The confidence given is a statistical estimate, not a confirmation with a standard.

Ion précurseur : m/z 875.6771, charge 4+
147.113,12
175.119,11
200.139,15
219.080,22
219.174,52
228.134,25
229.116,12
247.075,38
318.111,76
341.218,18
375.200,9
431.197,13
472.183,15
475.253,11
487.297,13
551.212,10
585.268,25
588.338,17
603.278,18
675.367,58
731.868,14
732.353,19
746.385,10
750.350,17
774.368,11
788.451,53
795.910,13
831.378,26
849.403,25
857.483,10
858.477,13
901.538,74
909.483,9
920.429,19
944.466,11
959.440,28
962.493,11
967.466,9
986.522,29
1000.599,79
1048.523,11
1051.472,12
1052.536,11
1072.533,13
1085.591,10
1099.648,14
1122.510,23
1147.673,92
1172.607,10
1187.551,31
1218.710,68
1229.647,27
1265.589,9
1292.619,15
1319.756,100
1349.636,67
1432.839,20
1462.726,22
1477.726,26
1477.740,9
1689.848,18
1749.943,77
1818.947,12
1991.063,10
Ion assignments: y1 +K (147.113) | y6 (746.385) | y7 +C (849.403) | y8 +A (920.429) | y9 +M (1051.472) | y10 +A (1122.510) | y12 +GL (1292.619) | y13 +G (1349.636) | y14 +I (1462.726) | y14^2 (731.868) | y16 +NL (1689.848) | b7 (774.368) | b8 +G (831.378) | b9 +Q (959.440) | b10 +L (1072.533) | b11 +D (1187.551) | b11-H2O^2 (585.268) | internal IGG (228.134) | internal LNL (341.218)
Best candidate: KLDTNSDGQLDFSEFLNLIGGLAMACHDSFLK [90%]
Mods: none
Formula: C154H239N39O50S2
Calculated monoisotopic mass: 3498.6799 Da
Error: -0.2 ppm
Intensity explained: 25%
Backbone bonds with an ion: 15 of 31
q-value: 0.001
Source protein: Protein S100-A11 (S100A11, P31949)
Organism: Homo sapiens
Stretches of unproven order: K1-D7, F12-L16, N17-L18, G21-L22, H27-L31

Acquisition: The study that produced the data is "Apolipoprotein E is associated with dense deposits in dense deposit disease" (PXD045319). Sampled organism(s): Homo sapiens. Recorded for this sample: material: laser-microdissected glomeruli (FFPE kidney biopsy); clinical group: dense deposit disease. Protease for the digest: trypsin.